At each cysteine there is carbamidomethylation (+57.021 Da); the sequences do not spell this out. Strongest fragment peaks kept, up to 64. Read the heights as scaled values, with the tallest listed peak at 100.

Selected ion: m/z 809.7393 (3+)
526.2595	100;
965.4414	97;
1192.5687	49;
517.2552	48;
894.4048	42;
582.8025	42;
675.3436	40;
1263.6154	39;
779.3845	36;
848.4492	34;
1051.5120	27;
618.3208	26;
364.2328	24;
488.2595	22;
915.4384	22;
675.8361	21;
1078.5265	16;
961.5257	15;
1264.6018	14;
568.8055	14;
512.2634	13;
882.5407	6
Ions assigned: {"364.2328": "b3", "488.2595": "y4", "517.2552": "b9-H2O^2", "526.2595": "b9^2", "582.8025": "b10^2", "618.3208": "b11^2", "675.3436": "b12^2", "779.3845": "y6", "894.4048": "y7", "965.4414": "y8", "1051.5120": "b9", "1078.5265": "y9", "1192.5687": "y10", "1263.6154": "y11"}
Ranking:
1) LLHFHMGSQIANLADYQHGFK - probable
Mods: none
Formula: C111H163N31O29S
Calculated mass: 2426.1954 Da
Mass error: +0.3 ppm
Explained intensity: 81%
Bond coverage: 9 of 20
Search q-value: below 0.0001
Protein: Biosynthetic arginine decarboxylase (speA, Q88QC7)
Position in protein: 251-271
Precursor neutral mass: 2426.196 Da
Order taken from the database: L1-H3, F4-Q9, Y16-Q17, H18-K21

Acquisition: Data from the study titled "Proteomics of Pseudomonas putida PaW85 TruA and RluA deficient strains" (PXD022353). Species: Pseudomonas putida KT2440. The sample: strain: PaW85 (KT2440 isogenic); material: whole cells; genotype: rluA deletion; medium: M9 glucose + casamino acids; time: mid-log phase. The protease here was trypsin. Mass spectrometer: LTQ Orbitrap XL.